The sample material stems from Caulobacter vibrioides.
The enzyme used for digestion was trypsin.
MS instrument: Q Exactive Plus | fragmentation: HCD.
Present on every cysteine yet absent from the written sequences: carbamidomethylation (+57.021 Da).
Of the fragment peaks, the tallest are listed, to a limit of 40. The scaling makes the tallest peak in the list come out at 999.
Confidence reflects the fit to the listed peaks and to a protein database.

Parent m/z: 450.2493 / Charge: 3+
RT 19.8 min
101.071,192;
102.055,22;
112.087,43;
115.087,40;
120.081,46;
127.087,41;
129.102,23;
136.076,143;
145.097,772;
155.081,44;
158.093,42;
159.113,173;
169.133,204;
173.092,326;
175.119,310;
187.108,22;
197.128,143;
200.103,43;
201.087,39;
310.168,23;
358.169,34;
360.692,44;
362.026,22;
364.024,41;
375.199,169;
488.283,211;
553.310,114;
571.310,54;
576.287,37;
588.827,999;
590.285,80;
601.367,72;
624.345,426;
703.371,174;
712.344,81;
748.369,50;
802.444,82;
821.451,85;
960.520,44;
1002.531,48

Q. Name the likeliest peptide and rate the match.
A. TAAQRGYILAER
Conf.: 0.99

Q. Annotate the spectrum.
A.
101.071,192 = imm(Q);
102.055,22 = imm(E);
112.087,43 = imm(R-NH3);
115.087,40 = ?;
120.081,46 = ?;
127.087,41 = ?;
129.102,23 = ?;
136.076,143 = imm(Y);
145.097,772 = a2+;
155.081,44 = b2-H2O+;
158.093,42 = y1-NH3+;
159.113,173 = ?;
169.133,204 = ?;
173.092,326 = b2+;
175.119,310 = y1+;
187.108,22 = ?;
197.128,143 = ?;
200.103,43 = int AQ;
201.087,39 = int AE;
310.168,23 = ?;
358.169,34 = y3-NH3+;
360.692,44 = ?;
362.026,22 = ?;
364.024,41 = ?;
375.199,169 = y3+;
488.283,211 = y4+;
553.310,114 = y9++;
571.310,54 = ?;
576.287,37 = ?;
588.827,999 = y10++;
590.285,80 = ?;
601.367,72 = y5+;
624.345,426 = y11++;
703.371,174 = ?;
712.344,81 = ?;
748.369,50 = b7+;
802.444,82 = ?;
821.451,85 = y7+;
960.520,44 = y8-NH3+;
1002.531,48 = ?

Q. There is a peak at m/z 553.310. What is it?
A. The peak at m/z 553.310 is y9++: the last 9 residues (QRGYILAER), charge 2+.

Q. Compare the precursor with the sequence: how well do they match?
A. The theoretical value, m/z 450.2492, yields a relative error of +0.1 ppm.

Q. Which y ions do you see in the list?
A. y1, y3, y4, y5, y7, y9, y10 and y11.